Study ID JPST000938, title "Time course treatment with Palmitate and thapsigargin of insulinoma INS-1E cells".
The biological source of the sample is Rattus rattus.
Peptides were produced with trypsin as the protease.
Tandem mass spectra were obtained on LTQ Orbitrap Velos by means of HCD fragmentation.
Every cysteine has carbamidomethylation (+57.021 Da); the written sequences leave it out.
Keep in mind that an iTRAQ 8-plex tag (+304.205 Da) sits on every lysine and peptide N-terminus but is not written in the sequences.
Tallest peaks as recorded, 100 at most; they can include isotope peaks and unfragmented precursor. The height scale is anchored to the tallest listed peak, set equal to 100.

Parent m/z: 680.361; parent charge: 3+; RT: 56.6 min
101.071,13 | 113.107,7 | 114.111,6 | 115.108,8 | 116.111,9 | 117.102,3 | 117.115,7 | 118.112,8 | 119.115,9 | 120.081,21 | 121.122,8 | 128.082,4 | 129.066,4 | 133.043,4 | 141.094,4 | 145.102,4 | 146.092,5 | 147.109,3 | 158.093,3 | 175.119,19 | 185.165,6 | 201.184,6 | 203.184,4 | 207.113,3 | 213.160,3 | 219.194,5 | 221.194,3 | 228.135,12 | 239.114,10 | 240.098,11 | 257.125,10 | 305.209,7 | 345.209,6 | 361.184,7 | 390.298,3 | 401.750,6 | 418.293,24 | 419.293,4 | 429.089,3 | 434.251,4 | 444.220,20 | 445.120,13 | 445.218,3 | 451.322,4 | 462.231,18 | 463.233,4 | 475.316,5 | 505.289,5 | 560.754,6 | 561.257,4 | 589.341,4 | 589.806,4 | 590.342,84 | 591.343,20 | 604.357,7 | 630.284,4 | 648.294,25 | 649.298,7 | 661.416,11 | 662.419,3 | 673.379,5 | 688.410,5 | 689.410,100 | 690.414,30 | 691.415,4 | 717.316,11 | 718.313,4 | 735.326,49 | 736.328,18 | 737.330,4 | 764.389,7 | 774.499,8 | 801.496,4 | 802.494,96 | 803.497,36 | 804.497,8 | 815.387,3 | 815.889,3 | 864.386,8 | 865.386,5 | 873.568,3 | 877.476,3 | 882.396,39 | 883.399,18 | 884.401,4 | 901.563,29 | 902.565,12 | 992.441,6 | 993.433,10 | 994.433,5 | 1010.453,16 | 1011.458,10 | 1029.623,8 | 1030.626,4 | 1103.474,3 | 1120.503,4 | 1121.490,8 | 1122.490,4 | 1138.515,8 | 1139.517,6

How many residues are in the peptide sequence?
16 residues.

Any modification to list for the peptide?
No, nothing to report.

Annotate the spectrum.
175.12 [y1+ +R], 361.18 [y3+ +GE], 462.23 [y4+ +T], 648.29 [y6+ +GE], 735.33 [y7+ +S], 882.40 [y8+ +F], 1010.45 [y9+ +Q], 1138.52 [y10+ +Q], 418.29 [b1+ +I], 475.32 [b2+ +G], 590.34 [b3+ +D], 689.41 [b4+ +V], 802.49 [b5+ +L], 901.56 [b6+ +V], 1029.62 [b7+ +Q], 158.09 [y1-NH3+], 444.22 [y4-H2O+], 630.28 [y6-H2O+], 717.32 [y7-H2O+], 864.39 [y8-H2O+], 992.44 [y9-H2O+], 993.43 [y9-NH3+], 1120.50 [y10-H2O+], 1121.49 [y10-NH3+], 560.75 [y10-H2O++], 390.30 [a1+], 661.42 [a4+], 774.50 [a5+], 873.57 [a6+], 185.17 [VL-CO internal], 213.16 [VL internal], 228.14 [VQ internal], 257.13 [QQ internal], 101.07 [immonium Q], 305.21 [tag ion], 113.11 [reporter], 114.11 [reporter], 115.11 [reporter], 116.11 [reporter], 117.10 [reporter], 117.12 [reporter], 118.11 [reporter], 119.12 [reporter], 121.12 [reporter], 419.29 [b1+ isotope], 445.22 [y4-H2O+ isotope], 463.23 [y4+ isotope], 561.26 [y10-H2O++ isotope], 591.34 [b3+ isotope], 649.30 [y6+ isotope], 662.42 [a4+ isotope], 690.41 [b4+ isotope], 691.42 [b4+ 2nd isotope], 718.31 [y7-H2O+ isotope], 736.33 [y7+ isotope], 737.33 [y7+ 2nd isotope], 803.50 [b5+ isotope], 804.50 [b5+ 2nd isotope], 865.39 [y8-H2O+ isotope], 883.40 [y8+ isotope], 884.40 [y8+ 2nd isotope], 902.57 [b6+ isotope], 994.43 [y9-NH3+ isotope], 1011.46 [y9+ isotope], 1030.63 [b7+ isotope], 1122.49 [y10-NH3+ isotope], 1139.52 [y10+ isotope]

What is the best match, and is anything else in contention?
IGDVLVQQFSGETGER [confident]

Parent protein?
Rho/Rac guanine nucleotide exchange factor 18 (Arhgef18, A0A8I5ZLL3, Rattus norvegicus), residues 565 to 580 (other genes whose proteins hold it: 1).

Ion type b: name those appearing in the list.
b1, b2, b3, b4, b5, b6 and b7.